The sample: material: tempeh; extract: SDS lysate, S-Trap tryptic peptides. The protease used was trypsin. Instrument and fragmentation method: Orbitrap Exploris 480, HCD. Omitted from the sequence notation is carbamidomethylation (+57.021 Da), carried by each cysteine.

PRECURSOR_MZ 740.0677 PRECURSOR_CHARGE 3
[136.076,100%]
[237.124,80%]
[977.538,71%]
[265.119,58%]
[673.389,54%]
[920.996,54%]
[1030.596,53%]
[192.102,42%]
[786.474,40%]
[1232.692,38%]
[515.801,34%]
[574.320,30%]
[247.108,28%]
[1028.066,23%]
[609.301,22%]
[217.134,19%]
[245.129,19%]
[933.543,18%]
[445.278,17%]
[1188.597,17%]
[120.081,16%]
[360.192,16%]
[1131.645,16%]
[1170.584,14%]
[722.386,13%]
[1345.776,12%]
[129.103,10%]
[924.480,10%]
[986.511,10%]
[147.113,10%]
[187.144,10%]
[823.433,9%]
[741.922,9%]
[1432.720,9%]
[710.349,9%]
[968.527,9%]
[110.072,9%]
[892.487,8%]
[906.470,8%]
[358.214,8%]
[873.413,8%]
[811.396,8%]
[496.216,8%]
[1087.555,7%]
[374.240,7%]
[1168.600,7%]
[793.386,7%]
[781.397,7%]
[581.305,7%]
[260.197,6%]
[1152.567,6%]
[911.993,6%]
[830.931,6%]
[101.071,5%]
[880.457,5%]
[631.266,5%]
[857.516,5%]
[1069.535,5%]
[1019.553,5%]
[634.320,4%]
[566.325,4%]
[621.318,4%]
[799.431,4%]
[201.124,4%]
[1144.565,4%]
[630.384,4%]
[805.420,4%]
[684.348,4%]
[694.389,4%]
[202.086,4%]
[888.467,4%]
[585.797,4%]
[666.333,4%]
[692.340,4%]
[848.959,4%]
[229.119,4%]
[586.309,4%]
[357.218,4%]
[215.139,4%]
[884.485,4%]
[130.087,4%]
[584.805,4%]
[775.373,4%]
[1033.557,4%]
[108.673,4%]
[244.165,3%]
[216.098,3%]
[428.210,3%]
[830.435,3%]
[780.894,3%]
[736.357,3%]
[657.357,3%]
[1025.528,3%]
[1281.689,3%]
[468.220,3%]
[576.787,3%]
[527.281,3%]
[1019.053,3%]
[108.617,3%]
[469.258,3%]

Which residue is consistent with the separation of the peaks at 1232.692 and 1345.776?
Peak-to-peak difference 113.084; matches leucine or isoleucine (L/I), residue mass 113.084.

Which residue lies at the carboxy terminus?
Lysine, i.e. K.

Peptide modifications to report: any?
No reportable modification.

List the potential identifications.
YTIGSVDHITTPFIVEANLK
Reliability: near certain, 99%
Other candidates: n/a

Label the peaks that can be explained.
immonium H 110.072
immonium F 120.081
y1-H2O+ 129.103
y1-NH3+ 130.087
immonium Y 136.076
y1+ 147.113
internal TI-CO 187.144
internal VE-CO 201.124
internal TI 215.139
internal PF-CO 217.134
internal VE 229.119
a2+ 237.124
internal PF 245.129
b2-H2O+ 247.108
y2+ 260.197
b2+ 265.119
y3-NH3+ 357.218
internal PFI 358.214
b3-H2O+ 360.192
y3+ 374.240
y4+ 445.278
y9++ 515.801
y10++ 566.325
y5+ 574.320
b11-H2O++ 585.797
b12-H2O++ 634.320
y6+ 673.389
b7+ 736.357
y13++ 741.922
y7+ 786.474
y14++ 799.431
b8+ 873.413
y16++ 892.487
y17-H2O++ 911.993
y17++ 920.996
y8+ 933.543
y18-H2O++ 968.527
y18++ 977.538
y19-H2O++ 1019.053
y19-NH3++ 1019.553
y19++ 1028.066
y9+ 1030.596
b10-H2O+ 1069.535
b10+ 1087.555
y10+ 1131.645
b11-H2O+ 1170.584
b11+ 1188.597
y11+ 1232.692
y12+ 1345.776
b13+ 1432.720
Likely interfering peptide: HFLAQSFNTNEDIAEKLQSPDDERKQIVTVEGGLSVISPK/6 at m/z 740.89, with y2+ 244.165, b4+ 469.258, y6+ 630.384, b6+ 684.348, y9+ 857.516